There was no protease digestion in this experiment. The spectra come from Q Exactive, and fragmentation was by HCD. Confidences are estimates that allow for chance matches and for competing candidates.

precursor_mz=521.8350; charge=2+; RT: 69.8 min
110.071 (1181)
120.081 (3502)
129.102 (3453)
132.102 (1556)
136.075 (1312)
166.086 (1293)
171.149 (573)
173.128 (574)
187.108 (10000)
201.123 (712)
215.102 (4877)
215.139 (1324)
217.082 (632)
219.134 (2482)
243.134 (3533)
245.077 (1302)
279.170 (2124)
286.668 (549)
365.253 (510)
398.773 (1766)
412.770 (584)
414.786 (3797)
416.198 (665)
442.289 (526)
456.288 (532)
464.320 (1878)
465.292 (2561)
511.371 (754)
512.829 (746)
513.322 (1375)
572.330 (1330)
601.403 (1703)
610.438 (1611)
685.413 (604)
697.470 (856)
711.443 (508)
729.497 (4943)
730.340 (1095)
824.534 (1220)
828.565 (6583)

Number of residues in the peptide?
9 residues long.

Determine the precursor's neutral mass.
Mass (neutral) 1041.655 Da, computed as (m/z − 1.00728) × 2.

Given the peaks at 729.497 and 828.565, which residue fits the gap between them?
The spacing comes out at 99.068. That corresponds to valine (V), residue mass 99.068.

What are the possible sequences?
DVVKRLLSL
Confidence in the match: 99%

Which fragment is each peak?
{"y1": 132.102, "a2": 187.108, "y2-H2O": 201.123, "b2": 215.102, "y2": 219.134, "y6^2": 365.253, "b7^2": 412.770, "y7^2": 414.786, "b8^2": 456.288, "y8^2": 464.320, "internal KRLL": 511.371, "precursor-H2O^2": 512.829, "precursor-NH3^2": 513.322, "y5": 601.403, "b6": 711.443, "y6": 729.497, "b7": 824.534, "y7": 828.565}